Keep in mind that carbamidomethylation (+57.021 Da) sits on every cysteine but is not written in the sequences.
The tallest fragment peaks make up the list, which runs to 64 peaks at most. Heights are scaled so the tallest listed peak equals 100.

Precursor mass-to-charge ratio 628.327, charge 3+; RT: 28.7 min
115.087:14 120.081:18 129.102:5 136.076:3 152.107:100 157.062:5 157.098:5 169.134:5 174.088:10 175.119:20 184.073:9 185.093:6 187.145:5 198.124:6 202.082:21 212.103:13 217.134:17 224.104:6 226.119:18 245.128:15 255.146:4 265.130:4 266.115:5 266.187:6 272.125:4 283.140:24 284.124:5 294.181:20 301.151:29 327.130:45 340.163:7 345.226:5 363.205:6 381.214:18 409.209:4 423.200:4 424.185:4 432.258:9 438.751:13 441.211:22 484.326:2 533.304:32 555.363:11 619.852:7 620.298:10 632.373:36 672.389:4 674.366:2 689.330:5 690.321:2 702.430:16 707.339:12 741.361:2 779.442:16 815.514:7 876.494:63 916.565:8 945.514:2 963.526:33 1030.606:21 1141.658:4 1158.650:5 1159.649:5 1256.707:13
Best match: NSVPNDPK[Crotonyl]SPFVTSGIR (secure)
Modifications: crotonylation on K8
Elemental formula: C83H131N23O27
Matched intensity: 63%
From protein: Serine hydroxymethyltransferase (glyA, Q8XA55)
Taxon: Escherichia coli
Neutral mass: 1881.959 Da
Assignments:
120.08,immonium F
157.10,int(SP-CO)
174.09,a2
175.12,y1
184.07,b2-H2O
185.09,int(SP)
202.08,b2
212.10,int(PN)
217.13,int(PF-CO)
245.13,int(PF)
266.19,int(PK[Crotonyl]-CO)
283.14,b3-H2O
284.12,b3-NH3
294.18,int(PK[Crotonyl])
301.15,b3
327.13,int(PND)
345.23,y3
363.21,int(PK[Crotonyl]S-H2O)
381.21,int(PK[Crotonyl]S)
409.21,int(DPK[Crotonyl])
424.19,int(PNDP)
432.26,y4
438.75,y8²⁺
533.30,y5
619.85,y11-H2O²⁺
632.37,y6
707.34,int(PNDPK[Crotonyl]S)
779.44,y7
876.49,y8
945.51,y9-H2O
963.53,y9
1159.65,y10
1256.71,y11

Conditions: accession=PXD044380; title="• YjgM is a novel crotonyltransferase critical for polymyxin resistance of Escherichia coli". Origin (species): Escherichia coli. Whole-cell protein digested with trypsin; crotonyl-lysine peptides enriched with anti-crotonyl resin; nanoLC on a 15 cm C18 column with a 40 min gradient; NSI Q Exactive Plus MS/MS. Recorded for this sample: material: whole-cell protein; genotype: wild type; extract: crotonyl-lysine peptide enrichment. The sample was digested using trypsin. The fragmentation method was HCD.